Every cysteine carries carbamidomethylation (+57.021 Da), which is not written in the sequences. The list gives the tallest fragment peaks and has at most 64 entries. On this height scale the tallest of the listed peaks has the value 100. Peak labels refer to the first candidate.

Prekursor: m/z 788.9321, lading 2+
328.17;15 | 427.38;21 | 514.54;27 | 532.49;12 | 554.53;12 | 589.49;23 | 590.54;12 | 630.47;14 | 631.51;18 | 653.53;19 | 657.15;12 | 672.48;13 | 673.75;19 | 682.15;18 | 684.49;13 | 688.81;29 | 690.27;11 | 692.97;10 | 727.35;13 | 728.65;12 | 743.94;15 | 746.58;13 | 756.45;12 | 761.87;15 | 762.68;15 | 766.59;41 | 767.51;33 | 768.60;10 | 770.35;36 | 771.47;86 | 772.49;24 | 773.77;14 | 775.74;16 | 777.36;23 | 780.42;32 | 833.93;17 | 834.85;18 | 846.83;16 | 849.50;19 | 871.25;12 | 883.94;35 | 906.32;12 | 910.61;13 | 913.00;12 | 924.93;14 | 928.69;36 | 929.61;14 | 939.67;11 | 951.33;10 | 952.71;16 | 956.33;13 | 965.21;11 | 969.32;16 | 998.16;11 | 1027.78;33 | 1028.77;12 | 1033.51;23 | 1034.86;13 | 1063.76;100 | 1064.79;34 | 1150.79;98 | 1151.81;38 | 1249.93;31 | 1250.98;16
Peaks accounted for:
653.53  y6
766.59  y7
1063.76  y10
532.49  y10 2+
1150.79  y11
1249.93  y12
682.15  y13 2+
427.38  b4
514.54  b5
780.42  parent-H2O 2+
1064.79  y10 13C
1151.81  y11 13C
1250.98  y12 13C
Rank 1: DVIVSPSILSANFSK
Estimated confidence: 0.90
PTMs: none; Chemical formula: C71H117N17O23; Mass error: -0.7 ppm; Bonds covered: 6 of 14; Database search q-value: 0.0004; Protein match: ribulose-phosphate 3-epimerase (SELMODRAFT_154018, D8S0X1); Observed mass: 1575.850 Da

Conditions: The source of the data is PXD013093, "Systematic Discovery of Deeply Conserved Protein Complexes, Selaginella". This sample is of Selaginella moellendorffii origin. Recorded for this sample: run type: fraction series; material: green tissue; extract: native protein extract, size exclusion chromatography; fraction: SEC fraction 33. Proteins were subjected to digestion with trypsin. Acquisition was done on Orbitrap Fusion Lumos. Fragment masses are of low resolution, good to about 0.5 m/z.